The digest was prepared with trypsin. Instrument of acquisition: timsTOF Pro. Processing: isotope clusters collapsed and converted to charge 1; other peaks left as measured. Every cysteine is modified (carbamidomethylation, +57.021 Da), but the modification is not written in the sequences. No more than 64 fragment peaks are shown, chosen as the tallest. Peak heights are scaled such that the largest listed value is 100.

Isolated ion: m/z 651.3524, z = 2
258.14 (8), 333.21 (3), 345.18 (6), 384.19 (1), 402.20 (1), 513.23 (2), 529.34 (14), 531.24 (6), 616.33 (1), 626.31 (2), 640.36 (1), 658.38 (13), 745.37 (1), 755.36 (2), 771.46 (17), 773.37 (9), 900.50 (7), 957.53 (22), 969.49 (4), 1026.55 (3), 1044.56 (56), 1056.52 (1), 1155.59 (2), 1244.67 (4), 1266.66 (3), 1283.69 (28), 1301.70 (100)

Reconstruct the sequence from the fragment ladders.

The 2+ precursor at m/z 651.3524 corresponds to a neutral mass of 1300.690 Da.

y series (read from the C-terminus; start 19.018, water plus a proton):
y? 333.21: +314.19 = a gap, perhaps K + W
y? 529.34: +196.13 = a gap, perhaps P + V
y? 658.38: +129.04 = E
y? 771.46: +113.08 = L/I
y? 900.50: +129.04 = E
y? 957.53: +57.03 = G
y? 1044.56: +87.03 = S
y? 1244.67: +200.11 = a gap, perhaps L/I + S, or T + V
From the end of the y ladder to the whole peptide (MH+): 57.03 = G

Reading the b ions from the N-terminus, with a proton (1.007) as the start:
b2 258.14: +257.13 = a gap, perhaps A + W, or E + K, or R + T
b3 345.18: +87.04 = S
b4 402.20: +57.02 = G
b5 531.24: +129.04 = E
b7 773.37: +242.13 = a gap, perhaps E + L/I, or K + N
b9 969.49: +196.12 = a gap, perhaps P + V
b10 1056.52: +87.03 = S
b11 1155.59: +99.07 = V
End of the b ladder to MH+ - H2O: 128.10 = K

These steps get as far as G[200.11 Da]SGELE[196.12 Da]SVK, leaving the gaps open. L = Leu or Ile.

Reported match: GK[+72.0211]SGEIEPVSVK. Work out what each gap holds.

The gap of 200.11 is K[+72.0211], calculated 200.116.
The gap of 196.12 is PV, calculated 196.121.
The whole peptide comes to 1300.687 Da, against 1300.690 measured.

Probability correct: 0.90
Fragment matches: b2 258.14; y3 333.21; b3 345.18; b4-H2O 384.19; b4 402.20; b5-H2O 513.23; y5 529.34; b5 531.24; b6-H2O 626.31; y6-H2O 640.36; y6 658.38; a7 745.37; b7-H2O 755.36; y7 771.46; b7 773.37; y8 900.50; y9 957.53; b9 969.49; y10-H2O 1026.55; y10 1044.56; b10 1056.52; b11 1155.59; y11 1244.67; precursor 1301.70